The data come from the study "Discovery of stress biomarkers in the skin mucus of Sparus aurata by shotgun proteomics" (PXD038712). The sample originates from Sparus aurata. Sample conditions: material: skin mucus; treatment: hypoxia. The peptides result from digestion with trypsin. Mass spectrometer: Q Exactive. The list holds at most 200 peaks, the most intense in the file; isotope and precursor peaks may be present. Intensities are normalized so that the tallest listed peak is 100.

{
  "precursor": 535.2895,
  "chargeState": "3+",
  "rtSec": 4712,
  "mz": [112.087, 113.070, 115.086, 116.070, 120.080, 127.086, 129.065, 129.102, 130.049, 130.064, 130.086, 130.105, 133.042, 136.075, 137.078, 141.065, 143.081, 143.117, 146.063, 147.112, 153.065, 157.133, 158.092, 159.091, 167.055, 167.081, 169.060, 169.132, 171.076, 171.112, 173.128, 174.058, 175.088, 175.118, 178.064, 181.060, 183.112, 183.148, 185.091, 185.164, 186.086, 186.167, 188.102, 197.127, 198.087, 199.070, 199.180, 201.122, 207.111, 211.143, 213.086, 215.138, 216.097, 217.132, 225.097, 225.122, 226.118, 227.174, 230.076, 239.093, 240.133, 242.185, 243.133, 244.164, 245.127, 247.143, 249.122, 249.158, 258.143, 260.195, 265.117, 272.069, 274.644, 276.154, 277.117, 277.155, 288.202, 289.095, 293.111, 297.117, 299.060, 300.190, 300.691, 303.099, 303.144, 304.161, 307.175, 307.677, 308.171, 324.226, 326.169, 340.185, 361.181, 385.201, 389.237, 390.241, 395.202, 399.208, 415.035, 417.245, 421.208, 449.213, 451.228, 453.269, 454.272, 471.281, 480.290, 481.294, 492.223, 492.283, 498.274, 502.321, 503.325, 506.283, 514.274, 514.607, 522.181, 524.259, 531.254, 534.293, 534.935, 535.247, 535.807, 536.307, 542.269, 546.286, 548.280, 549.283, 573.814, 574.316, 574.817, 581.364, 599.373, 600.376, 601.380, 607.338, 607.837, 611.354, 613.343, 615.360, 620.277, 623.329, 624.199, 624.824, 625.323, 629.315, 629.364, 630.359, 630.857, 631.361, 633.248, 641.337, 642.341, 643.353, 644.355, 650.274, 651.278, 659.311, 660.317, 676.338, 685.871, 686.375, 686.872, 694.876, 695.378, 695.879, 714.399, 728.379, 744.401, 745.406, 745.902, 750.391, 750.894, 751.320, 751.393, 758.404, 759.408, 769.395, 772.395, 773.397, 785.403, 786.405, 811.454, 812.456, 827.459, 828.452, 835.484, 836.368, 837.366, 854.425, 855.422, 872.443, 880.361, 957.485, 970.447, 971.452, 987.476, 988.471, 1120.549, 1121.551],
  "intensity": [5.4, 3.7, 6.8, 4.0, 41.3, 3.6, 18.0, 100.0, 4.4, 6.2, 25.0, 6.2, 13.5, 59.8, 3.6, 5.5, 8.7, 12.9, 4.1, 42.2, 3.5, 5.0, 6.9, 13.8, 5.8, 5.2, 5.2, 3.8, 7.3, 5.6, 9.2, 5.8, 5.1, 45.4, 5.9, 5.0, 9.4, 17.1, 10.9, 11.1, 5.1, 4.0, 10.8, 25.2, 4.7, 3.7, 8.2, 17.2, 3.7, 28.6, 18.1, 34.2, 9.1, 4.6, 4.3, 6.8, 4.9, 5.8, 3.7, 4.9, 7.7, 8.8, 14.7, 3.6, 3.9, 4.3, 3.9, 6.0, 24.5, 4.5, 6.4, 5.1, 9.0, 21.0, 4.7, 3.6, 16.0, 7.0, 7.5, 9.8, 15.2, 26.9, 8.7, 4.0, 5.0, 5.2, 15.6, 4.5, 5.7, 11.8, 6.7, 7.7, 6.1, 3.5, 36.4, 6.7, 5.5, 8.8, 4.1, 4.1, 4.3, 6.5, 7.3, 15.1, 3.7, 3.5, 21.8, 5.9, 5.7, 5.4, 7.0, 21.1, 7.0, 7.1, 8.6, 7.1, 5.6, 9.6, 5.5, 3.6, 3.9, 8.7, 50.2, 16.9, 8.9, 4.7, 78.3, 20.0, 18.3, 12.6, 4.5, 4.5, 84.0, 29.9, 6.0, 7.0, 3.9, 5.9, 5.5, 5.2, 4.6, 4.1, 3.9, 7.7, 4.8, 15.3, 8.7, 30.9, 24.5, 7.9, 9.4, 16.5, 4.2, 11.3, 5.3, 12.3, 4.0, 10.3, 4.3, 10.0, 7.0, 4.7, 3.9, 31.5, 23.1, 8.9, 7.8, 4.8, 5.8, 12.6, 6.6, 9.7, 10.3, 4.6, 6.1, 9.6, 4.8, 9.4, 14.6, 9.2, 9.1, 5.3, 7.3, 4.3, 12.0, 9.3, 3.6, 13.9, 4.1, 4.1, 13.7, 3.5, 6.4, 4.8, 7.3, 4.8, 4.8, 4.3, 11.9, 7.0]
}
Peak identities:
| m/z | ion |
|---|---|
| 147.11 | y1 +K |
| 276.15 | y2 +E |
| 389.24 | y3 +L |
| 502.32 | y4 +L |
| 599.37 | y5 +P |
| 300.19 | y5++ |
| 714.40 | y6 +D |
| 957.49 | y8 +EN |
| 1120.55 | y9 +Y |
| 624.82 | y10++ +K |
| 243.13 | b2 +EL |
| 129.10 | y1-H2O |
| 130.09 | y1-NH3 |
| 258.14 | y2-H2O |
| 581.36 | y5-H2O |
| 225.12 | b2-H2O |
| 629.36 | b5-H2O |
| 758.40 | b6-H2O |
| 872.44 | b7-H2O |
| 987.48 | b8-H2O |
| 215.14 | a2 |
| 324.23 | int PLL |
| 326.17 | int DPL |
| 421.21 | int KYE |
| 453.27 | int PLLE |
| 522.18 | int YEND |
| 534.29 | int IKYE |
| 535.25 | int KYEN |
| 136.08 | imm Y |
| 137.08 | imm Y 13C |
| 277.16 | y2 13C |
| 300.69 | y5++ 13C |
| 390.24 | y3 13C |
| 454.27 | int PLLE 13C |
| 503.33 | y4 13C |
| 600.38 | y5 13C |
| 601.38 | y5 13C2 |
| 625.32 | y10++ 13C |
| 759.41 | b6-H2O 13C |
| 988.47 | b8-H2O 13C |
| 1121.55 | y9 13C |
Peptide candidates:
* ELIKYENDPLLEK, 0.99
Modifications: none
Molecular formula: C73H118N16O24
Matched intensity: 32%
Bonds covered: 10 of 12